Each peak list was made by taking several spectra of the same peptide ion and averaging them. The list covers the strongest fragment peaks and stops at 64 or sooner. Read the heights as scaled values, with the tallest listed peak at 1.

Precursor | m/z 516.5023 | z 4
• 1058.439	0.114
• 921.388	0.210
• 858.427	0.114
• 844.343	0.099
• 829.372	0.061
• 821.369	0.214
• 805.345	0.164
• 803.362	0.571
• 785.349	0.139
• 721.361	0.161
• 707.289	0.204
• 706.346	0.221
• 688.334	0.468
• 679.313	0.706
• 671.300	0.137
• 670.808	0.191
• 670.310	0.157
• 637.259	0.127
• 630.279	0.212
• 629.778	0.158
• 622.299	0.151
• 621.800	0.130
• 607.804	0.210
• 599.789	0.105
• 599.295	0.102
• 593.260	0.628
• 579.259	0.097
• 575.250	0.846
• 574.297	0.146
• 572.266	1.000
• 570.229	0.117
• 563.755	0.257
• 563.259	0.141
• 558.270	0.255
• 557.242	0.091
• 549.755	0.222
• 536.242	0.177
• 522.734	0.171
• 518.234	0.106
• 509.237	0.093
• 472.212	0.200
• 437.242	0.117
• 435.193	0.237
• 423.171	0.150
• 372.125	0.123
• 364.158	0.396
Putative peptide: VTVHHFHGNNVDLGTAC[+57.0215]GK
Reliability: secure, 99%
Lower-ranked matches: none
Mods: carbamidomethylation on C17
Elemental formula: C88H135N29O27S
Calculated monoisotopic mass: 2061.9803 Da
Explained intensity: 71%
Bond coverage: 11 of 18
From protein: Large ribosomal subunit protein eL30 (RPL30, O48558)
Taxon: Zea mays
Order taken from the database: V1-H4, G8-N10, C17-K19
Identified fragments: {"b10++": 572.266, "y6-H2O+": 575.250, "b12++": 679.313, "y6+": 593.260, "y8-H2O+": 803.362, "y7-H2O+": 688.334, "y3+": 364.158, "b10-NH3++": 563.755, "y4+": 435.193, "y7+": 706.346, "y8+": 821.369, "b12-NH3++": 670.808, "y5+": 536.242, "y15-NH3++": 805.345, "b6+": 721.361, "b12-H2O++": 670.310, "b11++ isotope": 622.299, "internal HGNN": 423.171, "b5+": 574.297, "b10-H2O++": 563.259, "b12-NH3++ isotope": 671.300, "b11++": 621.800, "b4+": 437.242, "b7+": 858.427, "y5-H2O+": 518.234}

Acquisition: The sample was sourced from Zea mays. Which fragmentation method? CID.